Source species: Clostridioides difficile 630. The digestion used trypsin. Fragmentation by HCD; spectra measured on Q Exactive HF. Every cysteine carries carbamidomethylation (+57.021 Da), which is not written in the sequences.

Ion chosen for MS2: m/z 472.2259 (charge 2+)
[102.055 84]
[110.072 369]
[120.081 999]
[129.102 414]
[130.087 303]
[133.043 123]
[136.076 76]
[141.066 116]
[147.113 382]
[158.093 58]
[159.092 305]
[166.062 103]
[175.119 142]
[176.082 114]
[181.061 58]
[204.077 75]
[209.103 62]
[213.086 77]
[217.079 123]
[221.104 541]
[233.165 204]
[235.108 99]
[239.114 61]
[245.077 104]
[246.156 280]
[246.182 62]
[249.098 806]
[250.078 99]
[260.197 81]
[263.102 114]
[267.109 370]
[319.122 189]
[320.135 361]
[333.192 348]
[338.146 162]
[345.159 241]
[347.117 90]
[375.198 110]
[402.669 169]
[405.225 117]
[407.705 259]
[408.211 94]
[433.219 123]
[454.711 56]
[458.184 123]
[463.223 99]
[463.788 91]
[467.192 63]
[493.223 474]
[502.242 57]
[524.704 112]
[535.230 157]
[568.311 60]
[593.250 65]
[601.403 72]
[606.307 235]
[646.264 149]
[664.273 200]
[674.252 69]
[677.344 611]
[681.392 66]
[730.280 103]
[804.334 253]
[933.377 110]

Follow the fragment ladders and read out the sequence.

Converting the precursor at m/z 472.2259 (2+) to neutral mass gives 942.437 Da.

For the y series, read from the C-terminus and start from water plus a proton (19.018):
y1 147.113: +128.095 = K
y2 333.192: +186.079 = W
y3 493.223: +160.031 = C(+57.02)
y4 606.307: +113.084 = L/I
y5 677.344: +71.037 = A
Mass difference, last y ion to MH+: 266.10 = a gap that could be E + H

From the N-terminus, the b series, with one proton (1.007) as its origin:
b2 267.109: +266.102 = a gap that could be E + H
b3 338.146: +71.037 = A

The steps fix [266.102]ALCWK, where a mass stands for residues that they leave open. Any L could be I.

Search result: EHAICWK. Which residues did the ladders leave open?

266.102 = EH (calculated 266.102)
Whole peptide: calculated 942.438 Da, measured 942.437.

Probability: 99%
Assigned peaks: a1 at 102.055, H immonium at 110.072, y1-H2O at 129.102, y1-NH3 at 130.087, C(cam) immonium at 133.043, y1 at 147.113, W immonium at 159.092, int. HA at 209.103, a2 at 239.114, b2-H2O at 249.098, b2 at 267.109, int. CW-CO at 319.122, b3-H2O at 320.135, y2 at 333.192, b3 at 338.146, int. AIC at 345.159, int. CW at 347.117, y6++ at 407.705, b4-H2O at 433.219, prec-H2O++ at 463.223, y3 at 493.223, b5-H2O at 593.250, y4 at 606.307, y5 at 677.344